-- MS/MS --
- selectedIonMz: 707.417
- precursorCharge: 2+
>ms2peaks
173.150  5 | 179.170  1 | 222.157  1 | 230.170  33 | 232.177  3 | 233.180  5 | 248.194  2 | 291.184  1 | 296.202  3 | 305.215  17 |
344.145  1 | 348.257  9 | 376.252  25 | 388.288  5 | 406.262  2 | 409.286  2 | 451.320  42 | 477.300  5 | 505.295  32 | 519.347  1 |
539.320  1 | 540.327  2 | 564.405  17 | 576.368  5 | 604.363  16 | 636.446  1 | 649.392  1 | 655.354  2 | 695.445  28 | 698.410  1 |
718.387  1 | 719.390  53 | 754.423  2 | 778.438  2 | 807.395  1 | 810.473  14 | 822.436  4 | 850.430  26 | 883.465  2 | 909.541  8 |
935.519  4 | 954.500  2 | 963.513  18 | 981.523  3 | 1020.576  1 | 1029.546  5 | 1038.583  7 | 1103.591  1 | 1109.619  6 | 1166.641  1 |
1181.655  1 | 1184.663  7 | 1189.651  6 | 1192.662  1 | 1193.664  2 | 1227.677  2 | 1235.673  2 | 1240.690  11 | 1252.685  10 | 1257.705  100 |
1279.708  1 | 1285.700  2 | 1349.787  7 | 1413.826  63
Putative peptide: [TMTpro]-AEVDMLK[TMTpro], probability 0.99
Monoisotopic mass: 1412.8194 Da
Share of listed intensity explained: 61%
Precursor neutral mass: 1412.819 Da
Order not shown by the fragments: none
Explained peaks: 451.320 y1; 564.405 y2; 695.445 y3; 810.473 y4; 909.541 y5; 1038.583 y6; 376.252 b1; 505.295 b2; 604.363 b3; 719.390 b4; 850.430 b5; 963.513 b6; 1020.576 y6-H2O; 348.257 a1; 477.300 a2; 576.368 a3; 822.436 a5; 935.519 a6; 698.410 precursor-H2O++; 1413.826 precursor; 344.145 int EVD; 305.215 intact tag

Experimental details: This one is from Python bivittatus. The sample: material: heart ventricle tissue; mixed: pooled feeding timepoints (TMT multiplex). The digesting enzyme was trypsin. Measurements were performed with Q Exactive HF-X as the instrument. Peaks come from MaxQuant's processed lists, in which most multiply charged fragments are given as 1+.